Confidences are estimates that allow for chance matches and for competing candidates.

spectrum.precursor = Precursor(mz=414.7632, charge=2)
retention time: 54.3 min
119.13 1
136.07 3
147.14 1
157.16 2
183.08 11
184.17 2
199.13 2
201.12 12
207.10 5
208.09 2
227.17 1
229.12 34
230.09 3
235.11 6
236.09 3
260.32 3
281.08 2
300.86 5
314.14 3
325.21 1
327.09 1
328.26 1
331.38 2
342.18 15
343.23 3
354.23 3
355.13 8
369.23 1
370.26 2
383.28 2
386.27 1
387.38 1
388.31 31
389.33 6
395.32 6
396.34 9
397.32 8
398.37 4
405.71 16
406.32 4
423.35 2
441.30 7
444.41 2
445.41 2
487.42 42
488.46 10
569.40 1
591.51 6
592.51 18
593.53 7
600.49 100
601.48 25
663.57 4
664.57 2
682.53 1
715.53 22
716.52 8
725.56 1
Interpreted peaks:
* 260.32 = y2
* 331.38 = y3
* 388.31 = y4
* 487.42 = y5
* 600.49 = y6
* 300.86 = y6^2
* 715.53 = y7
* 229.12 = b2
* 342.18 = b3
* 441.30 = b4
* 569.40 = b6
* 370.26 = y4-H2O
* 201.12 = a2
* 405.71 = prec-H2O^2
* 389.33 = y4+i
* 488.46 = y5+i
* 601.48 = y6+i
* 716.52 = y7+i
Proposed peptide: LDIVGALK
ID confidence: high
Runners-up: n/a
Modifications: none | Calculated monoisotopic mass: 827.5117 Da | Error: +0.2 ppm | Matched intensity: 70% | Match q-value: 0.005 | Order not fixed by the main ion series: L7-K8

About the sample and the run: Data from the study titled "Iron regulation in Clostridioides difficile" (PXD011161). In terms of species, the sample is from Clostridioides difficile 050-P50-2011. Sample details: material: cells (cytoplasmic proteome); genotype: wild type; treatment: high iron; dose: 15 µM iron; time: exponential growth phase; medium: Clostridium difficile minimal medium (CDMM). Proteolysis: trypsin. Fragmentation: CID; instrument: LTQ Orbitrap Elite. Low-resolution MS/MS; allow 0.5 m/z on fragment masses.